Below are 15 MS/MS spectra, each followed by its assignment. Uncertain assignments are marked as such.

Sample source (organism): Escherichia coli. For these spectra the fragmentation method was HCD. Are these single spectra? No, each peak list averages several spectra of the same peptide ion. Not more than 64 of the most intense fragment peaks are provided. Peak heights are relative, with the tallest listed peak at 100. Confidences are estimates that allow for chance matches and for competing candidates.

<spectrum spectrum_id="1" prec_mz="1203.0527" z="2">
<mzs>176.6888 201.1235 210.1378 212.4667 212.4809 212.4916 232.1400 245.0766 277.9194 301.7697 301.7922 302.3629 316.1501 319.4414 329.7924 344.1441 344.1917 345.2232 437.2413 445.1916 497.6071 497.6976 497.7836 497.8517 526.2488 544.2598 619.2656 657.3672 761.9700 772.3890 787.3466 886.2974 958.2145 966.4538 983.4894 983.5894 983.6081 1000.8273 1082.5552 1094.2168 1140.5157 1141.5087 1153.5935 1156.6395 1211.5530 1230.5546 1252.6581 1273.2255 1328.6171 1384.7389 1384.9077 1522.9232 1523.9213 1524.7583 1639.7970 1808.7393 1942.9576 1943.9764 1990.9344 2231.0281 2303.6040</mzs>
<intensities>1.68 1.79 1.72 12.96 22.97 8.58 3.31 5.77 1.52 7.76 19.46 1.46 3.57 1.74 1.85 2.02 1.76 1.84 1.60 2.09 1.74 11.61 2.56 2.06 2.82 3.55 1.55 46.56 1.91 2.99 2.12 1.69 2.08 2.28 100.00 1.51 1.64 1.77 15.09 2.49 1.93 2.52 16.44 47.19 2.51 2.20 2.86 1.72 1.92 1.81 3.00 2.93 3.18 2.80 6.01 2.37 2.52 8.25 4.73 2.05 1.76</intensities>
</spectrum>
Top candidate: SLDELQDGS(+79.97)QVAVPNDPTNLGR
Probability correct: 90%
Alternatives: S(+79.97)LDELQDGSQVAVPNDPTNLGR - 5%
The site of the modification is ambiguous.
Assigned peaks for the first candidate: 201.1235: b2, 232.1400: y2, 245.0766: int DE, 316.1501: b3, 345.2232: y3, 445.1916: b4, 657.3672: y6, 772.3890: y7, 966.4538: y9-NH3, 983.4894: y9, 1082.5552: y10, 1153.5935: y11, 1252.6581: y12

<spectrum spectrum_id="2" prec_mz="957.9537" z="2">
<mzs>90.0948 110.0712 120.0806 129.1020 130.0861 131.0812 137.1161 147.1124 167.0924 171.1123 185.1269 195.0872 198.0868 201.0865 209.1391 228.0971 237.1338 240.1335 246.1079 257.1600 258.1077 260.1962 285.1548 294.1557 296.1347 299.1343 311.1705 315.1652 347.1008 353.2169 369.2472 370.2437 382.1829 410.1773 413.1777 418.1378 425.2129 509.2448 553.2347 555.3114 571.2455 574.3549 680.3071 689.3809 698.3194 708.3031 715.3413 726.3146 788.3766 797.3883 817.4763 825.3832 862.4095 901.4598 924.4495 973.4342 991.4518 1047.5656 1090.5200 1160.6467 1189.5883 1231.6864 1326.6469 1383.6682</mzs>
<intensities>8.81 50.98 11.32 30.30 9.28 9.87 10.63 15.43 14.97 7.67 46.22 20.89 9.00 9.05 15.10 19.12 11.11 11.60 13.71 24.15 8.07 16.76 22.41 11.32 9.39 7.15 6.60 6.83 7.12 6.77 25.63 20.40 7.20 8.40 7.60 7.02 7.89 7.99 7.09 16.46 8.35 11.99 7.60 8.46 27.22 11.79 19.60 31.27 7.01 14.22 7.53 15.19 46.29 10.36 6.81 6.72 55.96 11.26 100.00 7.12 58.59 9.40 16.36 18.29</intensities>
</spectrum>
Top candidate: TGSAGGTGHVVEFC(+57.02)GEAIR(+10.01)
Probability correct: 99%
Assigned peaks: 110.0712: imm H, 120.0806: imm F, 131.0812: a2, 167.0924: int GH-CO, 185.1269: y1, 195.0872: int GH, 201.0865: int EA, 209.1391: int HV-CO, 228.0971: b3-H2O, 237.1338: int HV, 246.1079: b3, 258.1077: int GEA, 294.1557: int GHV, 296.1347: int TGH, 299.1343: b4-H2O, 347.1008: int C(+57.02)GE, 369.2472: y3, 413.1777: b6-H2O, 418.1378: int C(+57.02)GEA, 555.3114: y5, 571.2455: b8-H2O, 698.3194: y6-NH3, 708.3031: b9-H2O, 715.3413: y6, 726.3146: b9, 797.3883: a10, 825.3832: b10, 862.4095: y7, 924.4495: b11, 973.4342: y8-H2O, 991.4518: y8, 1090.5200: y9, 1189.5883: y10, 1326.6469: y11, 1383.6682: y12

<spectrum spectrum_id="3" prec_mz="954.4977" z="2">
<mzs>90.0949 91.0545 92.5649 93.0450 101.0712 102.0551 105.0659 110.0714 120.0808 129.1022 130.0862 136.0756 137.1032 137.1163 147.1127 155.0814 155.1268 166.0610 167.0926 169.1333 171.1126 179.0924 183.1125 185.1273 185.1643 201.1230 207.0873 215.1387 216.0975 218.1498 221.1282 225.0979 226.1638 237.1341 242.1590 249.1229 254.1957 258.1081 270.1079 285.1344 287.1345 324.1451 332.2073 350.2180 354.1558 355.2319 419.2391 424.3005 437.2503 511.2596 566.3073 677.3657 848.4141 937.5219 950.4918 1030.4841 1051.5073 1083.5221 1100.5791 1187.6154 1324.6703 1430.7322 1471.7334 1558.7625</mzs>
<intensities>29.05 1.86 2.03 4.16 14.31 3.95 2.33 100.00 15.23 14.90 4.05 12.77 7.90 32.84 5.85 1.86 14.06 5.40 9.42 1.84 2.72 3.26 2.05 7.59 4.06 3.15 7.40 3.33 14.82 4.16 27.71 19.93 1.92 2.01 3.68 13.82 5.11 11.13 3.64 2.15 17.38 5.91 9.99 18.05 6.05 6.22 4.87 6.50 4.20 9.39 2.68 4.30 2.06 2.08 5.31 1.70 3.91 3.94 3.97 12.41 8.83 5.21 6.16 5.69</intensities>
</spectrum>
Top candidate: LVHSFHSYFLR(+10.01)PGDSK(+8.01)
Probability correct: 99%
Assigned peaks: 110.0714: imm H, 120.0808: imm F, 136.0756: imm Y, 137.1163: y1-H2O, 155.0814: int PG, 155.1268: y1, 185.1643: a2, 207.0873: int HS-H2O, 225.0979: int HS, 237.1341: int VH, 242.1590: y2, 270.1079: int PGD, 285.1344: int FH, 332.2073: b3-H2O, 350.2180: b3, 419.2391: b4-H2O, 437.2503: b4, 511.2596: y5, 566.3073: b5-H2O, 677.3657: y6, 848.4141: y14 2+, 937.5219: y8, 1100.5791: y9, 1187.6154: y10, 1324.6703: y11, 1471.7334: y12, 1558.7625: y13

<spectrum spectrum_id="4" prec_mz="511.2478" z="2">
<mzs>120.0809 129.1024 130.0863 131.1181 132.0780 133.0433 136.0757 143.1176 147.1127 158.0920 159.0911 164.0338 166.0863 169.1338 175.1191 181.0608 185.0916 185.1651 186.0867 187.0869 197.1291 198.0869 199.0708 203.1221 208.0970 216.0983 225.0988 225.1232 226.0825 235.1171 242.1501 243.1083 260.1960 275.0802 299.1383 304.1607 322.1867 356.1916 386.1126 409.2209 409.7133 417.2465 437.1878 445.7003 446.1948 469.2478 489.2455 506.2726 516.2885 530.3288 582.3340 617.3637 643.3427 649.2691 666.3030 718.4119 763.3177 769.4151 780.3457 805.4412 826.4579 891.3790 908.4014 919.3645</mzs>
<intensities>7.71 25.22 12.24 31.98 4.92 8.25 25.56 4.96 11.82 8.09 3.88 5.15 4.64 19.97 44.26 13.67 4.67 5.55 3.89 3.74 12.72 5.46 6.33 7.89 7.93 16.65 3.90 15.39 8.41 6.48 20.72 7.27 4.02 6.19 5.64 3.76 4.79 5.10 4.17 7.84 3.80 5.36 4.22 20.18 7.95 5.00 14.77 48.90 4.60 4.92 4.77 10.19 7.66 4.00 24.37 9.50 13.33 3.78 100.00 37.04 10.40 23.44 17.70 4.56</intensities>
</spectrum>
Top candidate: IQNC(+57.02)PSFR
Probability correct: 99%
Assigned peaks: 120.0809: imm F, 133.0433: imm C(cam), 158.0920: y1-NH3, 175.1191: y1, 185.0916: int PS, 225.1232: b2-NH3, 242.1501: b2, 243.1083: int QN, 275.0802: int NC(+57.02), 322.1867: y2, 356.1916: b3, 409.2209: y3, 445.7003: y7-H2O 2+, 446.1948: y7-NH3 2+, 489.2455: y4-NH3, 506.2726: y4, 666.3030: y5, 763.3177: y6-NH3, 780.3457: y6, 891.3790: y7-NH3, 908.4014: y7

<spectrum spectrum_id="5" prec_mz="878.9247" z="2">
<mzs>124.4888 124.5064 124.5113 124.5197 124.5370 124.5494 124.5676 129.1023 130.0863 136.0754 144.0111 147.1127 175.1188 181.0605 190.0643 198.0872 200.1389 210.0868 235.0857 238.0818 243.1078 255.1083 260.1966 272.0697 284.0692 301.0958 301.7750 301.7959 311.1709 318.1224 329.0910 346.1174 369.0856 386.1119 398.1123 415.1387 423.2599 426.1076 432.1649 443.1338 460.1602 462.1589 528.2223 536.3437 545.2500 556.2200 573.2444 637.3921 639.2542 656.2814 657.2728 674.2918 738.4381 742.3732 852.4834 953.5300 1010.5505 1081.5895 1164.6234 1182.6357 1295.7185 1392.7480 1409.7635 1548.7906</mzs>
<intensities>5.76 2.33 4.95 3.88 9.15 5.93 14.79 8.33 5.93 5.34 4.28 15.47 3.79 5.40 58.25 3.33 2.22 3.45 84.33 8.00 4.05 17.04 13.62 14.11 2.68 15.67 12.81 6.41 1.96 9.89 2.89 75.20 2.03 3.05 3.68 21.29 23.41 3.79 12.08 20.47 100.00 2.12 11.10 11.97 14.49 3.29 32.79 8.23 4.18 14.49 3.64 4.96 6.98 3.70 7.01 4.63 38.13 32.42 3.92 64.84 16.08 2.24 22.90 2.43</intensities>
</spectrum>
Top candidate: C(+58.01)QNITAGTNTTLYLK(+58.01)
Probability correct: 60%
Assigned peaks: 136.0754: imm Y, 272.0697: b2-H2O, 386.1119: b3-H2O

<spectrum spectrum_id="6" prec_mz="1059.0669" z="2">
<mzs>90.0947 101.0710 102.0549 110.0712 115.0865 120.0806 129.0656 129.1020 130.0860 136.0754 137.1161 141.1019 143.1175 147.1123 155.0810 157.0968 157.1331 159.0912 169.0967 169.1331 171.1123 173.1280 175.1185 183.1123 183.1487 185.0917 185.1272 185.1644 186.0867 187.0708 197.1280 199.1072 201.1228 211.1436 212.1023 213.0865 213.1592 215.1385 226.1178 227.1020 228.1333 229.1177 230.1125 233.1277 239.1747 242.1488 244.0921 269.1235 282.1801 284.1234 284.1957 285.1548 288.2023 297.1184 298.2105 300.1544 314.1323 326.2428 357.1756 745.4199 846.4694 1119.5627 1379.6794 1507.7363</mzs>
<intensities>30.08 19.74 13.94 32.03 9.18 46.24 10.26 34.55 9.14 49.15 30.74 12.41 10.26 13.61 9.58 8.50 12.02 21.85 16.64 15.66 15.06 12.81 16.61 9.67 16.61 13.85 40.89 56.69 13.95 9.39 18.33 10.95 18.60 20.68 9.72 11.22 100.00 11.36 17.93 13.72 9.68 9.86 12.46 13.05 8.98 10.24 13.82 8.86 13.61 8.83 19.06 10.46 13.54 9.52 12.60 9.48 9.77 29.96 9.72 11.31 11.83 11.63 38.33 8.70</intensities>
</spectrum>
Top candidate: IVIVANGAPYGSESLFNSLR(+10.01)
Probability correct: 90%
Assigned peaks: 102.0549: imm E, 120.0806: imm F, 136.0754: imm Y, 185.1272: y1, 185.1644: a2, 213.1592: b2, 226.1178: int GAP, 284.1957: int IVA, 285.1548: int VAN, 298.2105: y2, 326.2428: b3, 846.4694: y7, 1119.5627: y10, 1379.6794: y12, 1507.7363: y14

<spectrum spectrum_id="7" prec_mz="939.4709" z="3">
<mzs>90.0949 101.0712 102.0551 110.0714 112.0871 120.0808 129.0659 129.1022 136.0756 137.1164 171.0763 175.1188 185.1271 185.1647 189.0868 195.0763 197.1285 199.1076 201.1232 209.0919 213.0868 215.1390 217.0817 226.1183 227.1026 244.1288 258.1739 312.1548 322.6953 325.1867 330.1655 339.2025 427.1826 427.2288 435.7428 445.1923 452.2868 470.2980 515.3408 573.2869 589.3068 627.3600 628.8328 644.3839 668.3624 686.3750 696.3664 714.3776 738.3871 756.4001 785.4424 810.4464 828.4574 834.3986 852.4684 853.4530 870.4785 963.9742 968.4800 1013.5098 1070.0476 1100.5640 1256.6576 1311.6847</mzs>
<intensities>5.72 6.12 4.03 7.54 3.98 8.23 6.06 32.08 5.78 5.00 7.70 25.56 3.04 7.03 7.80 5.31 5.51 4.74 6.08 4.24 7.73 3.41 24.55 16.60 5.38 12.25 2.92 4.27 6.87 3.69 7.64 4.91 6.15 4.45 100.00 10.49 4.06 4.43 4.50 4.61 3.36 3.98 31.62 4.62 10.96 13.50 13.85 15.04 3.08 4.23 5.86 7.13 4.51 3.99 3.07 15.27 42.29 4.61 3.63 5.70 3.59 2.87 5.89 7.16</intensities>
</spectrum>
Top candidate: TDLDKLVIEM(+15.99)ET(+42.01)NGTIDPEEAIRR
Probability correct: 90%
Assigned peaks: 102.0551: imm E, 112.0871: imm R-NH3, 175.1188: y1, 185.1271: int AI, 189.0868: a2, 197.1285: int TI-H2O, 199.1076: int PE-CO, 209.0919: int PE-H2O, 213.0868: int DP, 215.1390: int TI, 217.0817: b2, 227.1026: int PE, 244.1288: int DK, 258.1739: y4 2+, 312.1548: b3-H2O, 322.6953: y5 2+, 330.1655: b3, 427.1826: b4-H2O, 427.2288: y7-NH3 2+, 435.7428: y7 2+, 445.1923: b4, 470.2980: int LDKL, 515.3408: y4, 573.2869: b5, 627.3600: y5-NH3, 628.8328: y11 2+, 644.3839: y5, 668.3624: b6-H2O, 686.3750: b6, 696.3664: int PEEAIR, 756.4001: y6-NH3, 785.4424: b7, 852.4684: y7-H2O, 853.4530: y7-NH3, 870.4785: y7, 968.4800: y8-NH3, 1256.6576: y11

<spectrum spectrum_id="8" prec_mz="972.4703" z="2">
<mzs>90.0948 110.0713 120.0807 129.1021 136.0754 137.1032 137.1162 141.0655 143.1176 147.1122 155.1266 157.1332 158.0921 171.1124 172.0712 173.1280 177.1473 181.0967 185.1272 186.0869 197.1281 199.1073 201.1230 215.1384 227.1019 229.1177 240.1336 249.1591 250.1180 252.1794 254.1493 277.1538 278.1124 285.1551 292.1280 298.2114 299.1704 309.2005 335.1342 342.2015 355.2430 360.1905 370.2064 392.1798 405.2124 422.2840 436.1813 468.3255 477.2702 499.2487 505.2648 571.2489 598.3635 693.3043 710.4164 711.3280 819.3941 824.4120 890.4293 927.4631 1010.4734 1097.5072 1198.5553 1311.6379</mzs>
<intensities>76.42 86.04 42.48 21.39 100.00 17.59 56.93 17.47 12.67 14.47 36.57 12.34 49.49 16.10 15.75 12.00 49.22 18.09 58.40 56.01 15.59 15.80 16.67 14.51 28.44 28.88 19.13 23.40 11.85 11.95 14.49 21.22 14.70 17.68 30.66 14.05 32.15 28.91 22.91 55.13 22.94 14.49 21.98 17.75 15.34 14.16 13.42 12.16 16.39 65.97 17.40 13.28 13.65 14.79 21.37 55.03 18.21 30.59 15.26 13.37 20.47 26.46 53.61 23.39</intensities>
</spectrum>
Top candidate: NAIGNYITSGELPDENAR(+10.01)
Probability correct: 99%
Assigned peaks: 136.0754: imm Y, 158.0921: a2, 185.1272: y1, 186.0869: b2, 285.1551: int IGN, 299.1704: b3, 335.1342: int GNY, 370.2064: y3, 499.2487: y4, 711.3280: y6, 824.4120: y7, 1010.4734: y9, 1097.5072: y10, 1198.5553: y11, 1311.6379: y12

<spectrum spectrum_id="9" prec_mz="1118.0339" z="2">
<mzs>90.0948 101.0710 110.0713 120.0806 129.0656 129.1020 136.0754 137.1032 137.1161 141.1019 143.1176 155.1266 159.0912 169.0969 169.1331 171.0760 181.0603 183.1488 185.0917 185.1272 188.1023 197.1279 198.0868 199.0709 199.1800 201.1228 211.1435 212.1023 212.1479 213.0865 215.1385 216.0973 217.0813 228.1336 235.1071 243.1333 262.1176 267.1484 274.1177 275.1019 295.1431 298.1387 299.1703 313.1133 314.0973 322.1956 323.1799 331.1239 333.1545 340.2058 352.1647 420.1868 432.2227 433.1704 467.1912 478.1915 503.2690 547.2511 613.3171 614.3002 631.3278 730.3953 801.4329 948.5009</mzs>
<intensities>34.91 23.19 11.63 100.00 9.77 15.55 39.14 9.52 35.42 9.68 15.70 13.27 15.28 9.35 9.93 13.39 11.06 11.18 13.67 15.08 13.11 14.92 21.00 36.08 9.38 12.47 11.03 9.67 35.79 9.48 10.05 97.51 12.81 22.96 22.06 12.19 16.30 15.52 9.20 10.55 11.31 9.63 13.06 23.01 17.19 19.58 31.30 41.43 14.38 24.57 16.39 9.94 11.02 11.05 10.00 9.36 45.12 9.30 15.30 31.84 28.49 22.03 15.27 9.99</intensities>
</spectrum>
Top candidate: NTDFFGLVDGLNFAVQ(+0.98)YQGK(+0.98)
Probability correct: 25%
Alternatives: NTDFFGLVDGLNFAVQYQ(+0.98)GK(+0.98) - 15%; NTDFFGLVDGLN(+0.98)FAVQYQGK(+0.98) - 15%
The site of the modification is ambiguous.
Assigned peaks for the first candidate: 101.0710: imm Q, 120.0806: imm F, 136.0754: imm Y, 188.1023: a2, 198.0868: b2-H2O, 199.0709: b2-NH3, 216.0973: b2, 313.1133: b3-H2O, 314.0973: b3-NH3, 331.1239: b3, 333.1545: int NFA, 352.1647: int FFG, 432.2227: int GLNF, 467.1912: int DFFG, 478.1915: b4

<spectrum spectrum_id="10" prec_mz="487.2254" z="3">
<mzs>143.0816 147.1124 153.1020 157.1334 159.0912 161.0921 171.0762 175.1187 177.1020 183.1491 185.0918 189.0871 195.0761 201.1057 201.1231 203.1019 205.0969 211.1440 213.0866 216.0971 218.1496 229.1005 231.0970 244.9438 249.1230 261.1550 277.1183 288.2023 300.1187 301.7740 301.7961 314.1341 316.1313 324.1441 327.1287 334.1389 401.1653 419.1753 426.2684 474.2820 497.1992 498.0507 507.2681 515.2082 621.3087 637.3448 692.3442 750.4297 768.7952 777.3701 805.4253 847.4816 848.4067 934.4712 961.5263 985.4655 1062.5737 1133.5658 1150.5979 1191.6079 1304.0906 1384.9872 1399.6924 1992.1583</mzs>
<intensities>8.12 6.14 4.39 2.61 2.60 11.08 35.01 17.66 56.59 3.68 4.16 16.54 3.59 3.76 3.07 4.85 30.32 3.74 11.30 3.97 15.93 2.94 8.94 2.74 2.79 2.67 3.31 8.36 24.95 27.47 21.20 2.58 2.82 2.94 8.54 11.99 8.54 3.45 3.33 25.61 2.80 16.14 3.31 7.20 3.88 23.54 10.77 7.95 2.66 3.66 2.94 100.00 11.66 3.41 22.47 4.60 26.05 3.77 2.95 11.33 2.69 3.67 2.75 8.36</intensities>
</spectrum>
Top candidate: S(+79.97)TETNPLYWLR
Probability correct: 75%
Alternatives: ST(+79.97)ETNPLYWLR - 20%
The site of the modification is ambiguous.
Assigned peaks for the first candidate: 159.0912: imm W, 171.0762: b2-H3PO4, 175.1187: y1, 183.1491: int PL-CO, 203.1019: int TE-CO, 211.1440: int PL, 213.0866: int TE-H2O, 216.0971: int TN, 231.0970: int TE, 288.2023: y2, 300.1187: b3-H3PO4, 401.1653: b4-H3PO4, 474.2820: y3, 515.2082: b5-H3PO4, 637.3448: y4, 750.4297: y5, 847.4816: y6, 961.5263: y7, 1062.5737: y8, 1191.6079: y9

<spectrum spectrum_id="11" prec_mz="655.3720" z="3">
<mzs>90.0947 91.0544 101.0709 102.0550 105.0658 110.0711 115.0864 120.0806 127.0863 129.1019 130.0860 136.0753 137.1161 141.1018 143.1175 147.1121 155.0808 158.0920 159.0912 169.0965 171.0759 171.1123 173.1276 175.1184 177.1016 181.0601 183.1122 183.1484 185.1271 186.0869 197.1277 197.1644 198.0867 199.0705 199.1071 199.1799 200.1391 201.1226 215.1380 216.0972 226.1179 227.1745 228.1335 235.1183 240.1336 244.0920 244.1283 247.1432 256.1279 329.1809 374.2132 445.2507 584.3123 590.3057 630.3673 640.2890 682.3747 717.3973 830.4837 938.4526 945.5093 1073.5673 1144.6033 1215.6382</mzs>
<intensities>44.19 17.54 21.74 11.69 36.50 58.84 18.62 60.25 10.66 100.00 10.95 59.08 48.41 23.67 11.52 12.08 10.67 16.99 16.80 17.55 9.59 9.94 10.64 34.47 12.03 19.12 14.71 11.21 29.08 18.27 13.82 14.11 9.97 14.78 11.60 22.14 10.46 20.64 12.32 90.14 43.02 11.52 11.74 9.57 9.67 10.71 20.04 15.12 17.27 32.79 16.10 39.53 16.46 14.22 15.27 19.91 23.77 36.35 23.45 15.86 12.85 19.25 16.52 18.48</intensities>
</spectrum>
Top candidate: SQLIDKIAAGADISK(+8.01)AAAGR
Probability correct: 90%
Assigned peaks: 101.0709: imm Q, 158.0920: y1-NH3, 175.1184: y1, 198.0867: b2-H2O, 199.0705: b2-NH3, 216.0972: b2, 329.1809: b3, 374.2132: y4, 445.2507: y5

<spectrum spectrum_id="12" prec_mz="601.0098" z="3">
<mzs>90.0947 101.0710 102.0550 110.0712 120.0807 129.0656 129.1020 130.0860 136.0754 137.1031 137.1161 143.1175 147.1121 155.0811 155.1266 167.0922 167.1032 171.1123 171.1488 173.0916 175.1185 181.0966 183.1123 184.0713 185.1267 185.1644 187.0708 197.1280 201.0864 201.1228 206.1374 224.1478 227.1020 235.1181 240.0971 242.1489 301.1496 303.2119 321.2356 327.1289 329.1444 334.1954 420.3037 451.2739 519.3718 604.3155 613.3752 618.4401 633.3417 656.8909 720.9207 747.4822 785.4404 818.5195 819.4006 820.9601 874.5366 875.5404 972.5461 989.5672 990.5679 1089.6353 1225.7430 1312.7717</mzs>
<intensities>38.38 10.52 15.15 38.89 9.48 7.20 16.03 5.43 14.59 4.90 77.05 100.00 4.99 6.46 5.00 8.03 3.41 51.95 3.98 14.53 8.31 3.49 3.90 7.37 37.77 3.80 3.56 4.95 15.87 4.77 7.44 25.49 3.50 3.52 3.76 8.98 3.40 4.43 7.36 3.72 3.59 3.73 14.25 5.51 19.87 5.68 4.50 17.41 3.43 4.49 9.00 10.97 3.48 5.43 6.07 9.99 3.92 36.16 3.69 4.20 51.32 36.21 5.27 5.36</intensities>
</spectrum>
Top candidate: AVAEGASK(+8.01)VDGAEVVVK(+8.01)R
Probability correct: 60%
Assigned peaks: 102.0550: imm E, 143.1175: a2, 171.1123: b2, 175.1185: y1, 224.1478: b3-H2O, 242.1489: b3, 329.1444: int AEGA

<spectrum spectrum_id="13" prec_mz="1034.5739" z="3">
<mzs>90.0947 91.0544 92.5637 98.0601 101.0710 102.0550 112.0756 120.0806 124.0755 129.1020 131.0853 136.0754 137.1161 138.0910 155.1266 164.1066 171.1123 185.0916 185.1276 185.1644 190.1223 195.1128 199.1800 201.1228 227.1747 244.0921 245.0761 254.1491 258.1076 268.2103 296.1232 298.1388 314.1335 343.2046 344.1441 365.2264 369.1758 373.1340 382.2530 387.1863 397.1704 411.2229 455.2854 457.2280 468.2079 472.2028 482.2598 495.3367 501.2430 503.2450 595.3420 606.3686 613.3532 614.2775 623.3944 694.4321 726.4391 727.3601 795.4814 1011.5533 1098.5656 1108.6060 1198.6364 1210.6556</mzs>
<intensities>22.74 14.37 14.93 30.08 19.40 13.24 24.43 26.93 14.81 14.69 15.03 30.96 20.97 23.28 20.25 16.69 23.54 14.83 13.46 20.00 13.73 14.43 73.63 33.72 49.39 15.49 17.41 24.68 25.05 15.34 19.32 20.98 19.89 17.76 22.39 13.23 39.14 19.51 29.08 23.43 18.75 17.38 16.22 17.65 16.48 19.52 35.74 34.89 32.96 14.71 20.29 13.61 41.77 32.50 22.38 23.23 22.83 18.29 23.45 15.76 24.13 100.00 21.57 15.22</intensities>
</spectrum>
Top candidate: IIDLSAIQDEVILVAADLTPSETAQLNLK(+8.01)
Probability correct: 99%
Assigned peaks: 101.0710: imm Q, 102.0550: imm E, 137.1161: y1-H2O, 155.1266: y1, 199.1800: a2, 227.1747: b2, 258.1076: int AAD, 268.2103: y2, 296.1232: int PSE-H2O, 314.1335: int PSE, 344.1441: int DEV, 365.2264: y3-NH3, 373.1340: int QDE, 382.2530: y3, 387.1863: int DLSA, 455.2854: b4, 457.2280: int DEVI, 472.2028: int QDEV, 495.3367: y4, 595.3420: b6-H2O, 606.3686: y5-NH3, 613.3532: b6, 614.2775: int PSETAQ, 623.3944: y5, 694.4321: y6, 726.4391: b7, 795.4814: y7, 1011.5533: y9, 1098.5656: b10, 1108.6060: y10

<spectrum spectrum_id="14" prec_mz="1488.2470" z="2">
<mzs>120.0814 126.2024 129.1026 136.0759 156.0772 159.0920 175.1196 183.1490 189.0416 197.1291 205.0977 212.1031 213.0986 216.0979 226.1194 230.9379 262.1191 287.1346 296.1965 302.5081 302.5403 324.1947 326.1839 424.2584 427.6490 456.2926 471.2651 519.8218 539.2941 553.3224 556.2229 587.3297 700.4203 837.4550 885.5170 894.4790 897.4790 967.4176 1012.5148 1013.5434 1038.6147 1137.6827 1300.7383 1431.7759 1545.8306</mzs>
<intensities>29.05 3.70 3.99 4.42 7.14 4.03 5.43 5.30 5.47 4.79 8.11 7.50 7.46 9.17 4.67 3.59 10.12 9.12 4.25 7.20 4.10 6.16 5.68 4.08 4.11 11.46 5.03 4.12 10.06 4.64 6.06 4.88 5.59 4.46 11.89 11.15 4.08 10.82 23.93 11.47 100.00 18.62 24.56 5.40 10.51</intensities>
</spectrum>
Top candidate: M(+15.99)TTLLNPYFGEFGGMYVPQILMPALR
Probability correct: 90%
Assigned peaks: 120.0814: imm F, 136.0759: imm Y, 175.1196: y1, 197.1291: int VP, 205.0977: int FG, 212.1031: int NP, 226.1194: int PQ, 262.1191: int FGG, 456.2926: y4, 587.3297: y5, 700.4203: y6, 1038.6147: y9, 1137.6827: y10, 1300.7383: y11, 1431.7759: y12, 1545.8306: y14

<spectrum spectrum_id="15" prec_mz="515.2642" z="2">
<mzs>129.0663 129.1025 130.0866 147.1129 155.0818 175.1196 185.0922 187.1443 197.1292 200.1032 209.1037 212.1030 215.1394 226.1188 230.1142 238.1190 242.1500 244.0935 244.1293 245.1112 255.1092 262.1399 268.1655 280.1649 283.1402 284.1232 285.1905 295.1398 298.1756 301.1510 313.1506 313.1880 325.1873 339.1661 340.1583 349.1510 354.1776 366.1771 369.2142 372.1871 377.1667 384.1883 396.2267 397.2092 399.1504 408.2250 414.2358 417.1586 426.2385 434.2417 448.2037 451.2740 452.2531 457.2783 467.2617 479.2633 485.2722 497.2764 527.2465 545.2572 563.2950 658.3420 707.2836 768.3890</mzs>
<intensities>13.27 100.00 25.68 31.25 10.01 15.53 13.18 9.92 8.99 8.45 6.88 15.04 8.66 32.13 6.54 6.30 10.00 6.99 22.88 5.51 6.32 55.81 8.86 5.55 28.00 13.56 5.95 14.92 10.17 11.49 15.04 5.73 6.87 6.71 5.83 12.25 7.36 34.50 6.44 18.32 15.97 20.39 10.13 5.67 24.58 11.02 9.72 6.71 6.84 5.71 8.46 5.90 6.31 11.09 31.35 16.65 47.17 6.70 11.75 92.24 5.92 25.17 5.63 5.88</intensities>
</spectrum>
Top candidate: AGDKLPADDK
Probability correct: 99%
Assigned peaks: 129.0663: b2, 129.1025: y1-H2O, 130.0866: y1-NH3, 147.1129: y1, 244.0935: b3, 244.1293: y2-H2O, 245.1112: y2-NH3, 262.1399: y2, 284.1232: int PAD, 301.1510: int GDK, 354.1776: b4-H2O, 372.1871: b4, 377.1667: y3, 397.2092: int LPAD, 399.1504: int PADD, 414.2358: int GDKL, 448.2037: y4, 457.2783: a5, 467.2617: b5-H2O, 485.2722: b5, 527.2465: y5-H2O, 545.2572: y5, 658.3420: y6, 768.3890: b8